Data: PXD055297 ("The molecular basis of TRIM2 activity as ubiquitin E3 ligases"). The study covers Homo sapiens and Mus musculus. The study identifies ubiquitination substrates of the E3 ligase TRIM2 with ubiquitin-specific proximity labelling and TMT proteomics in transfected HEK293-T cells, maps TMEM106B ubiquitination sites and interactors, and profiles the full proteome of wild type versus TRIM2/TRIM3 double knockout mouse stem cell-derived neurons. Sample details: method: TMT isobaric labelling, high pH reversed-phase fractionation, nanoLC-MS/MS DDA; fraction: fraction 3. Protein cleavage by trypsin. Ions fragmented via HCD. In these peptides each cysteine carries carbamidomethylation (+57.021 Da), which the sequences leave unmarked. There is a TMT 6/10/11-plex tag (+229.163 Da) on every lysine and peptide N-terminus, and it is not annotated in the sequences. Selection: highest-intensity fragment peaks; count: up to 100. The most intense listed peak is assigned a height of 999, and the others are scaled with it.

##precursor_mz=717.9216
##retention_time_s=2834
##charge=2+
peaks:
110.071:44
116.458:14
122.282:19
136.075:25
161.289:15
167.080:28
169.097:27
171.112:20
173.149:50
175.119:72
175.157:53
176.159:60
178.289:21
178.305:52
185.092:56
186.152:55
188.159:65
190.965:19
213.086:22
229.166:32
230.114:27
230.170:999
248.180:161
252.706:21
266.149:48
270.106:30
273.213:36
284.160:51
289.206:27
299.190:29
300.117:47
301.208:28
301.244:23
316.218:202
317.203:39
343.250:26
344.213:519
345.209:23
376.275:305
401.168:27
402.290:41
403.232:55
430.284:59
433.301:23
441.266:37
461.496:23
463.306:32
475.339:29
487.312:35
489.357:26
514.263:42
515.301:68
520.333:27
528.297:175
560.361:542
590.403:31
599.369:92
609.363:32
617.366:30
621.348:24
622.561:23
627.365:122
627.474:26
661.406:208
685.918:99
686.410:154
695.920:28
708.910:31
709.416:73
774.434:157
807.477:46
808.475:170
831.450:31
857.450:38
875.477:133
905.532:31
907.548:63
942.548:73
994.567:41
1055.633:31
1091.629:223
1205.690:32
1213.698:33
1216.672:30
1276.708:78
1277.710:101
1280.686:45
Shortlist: {"NPSVFTPSK": "almost certain"}
Monoisotopic mass: 1433.8284 Da | Share of listed intensity explained: 61% | Bond coverage: 8 of 8 | Source protein: Dedicator of cytokinesis protein 5 (Dock5, B2RY04) | Location: 605-613 | Precursor neutral mass: 1433.829 Da | Order not fixed by the main ion series: none
Peak assignments:
230.170 → cleaved tag
560.361 → y3
344.213 → b1
376.275 → y1
1091.629 → y8
661.406 → y4
316.218 → a1
528.297 → b3
808.475 → y5
774.434 → b5
875.477 → b6
627.365 → b4
599.369 → a4
907.548 → y6
185.092 → PS internal
284.160 → PSV internal
266.149 → PSV-H2O internal
994.567 → y7
441.266 → b2
463.306 → y2
708.910 → precursor-H2O²⁺
167.080 → PS-H2O internal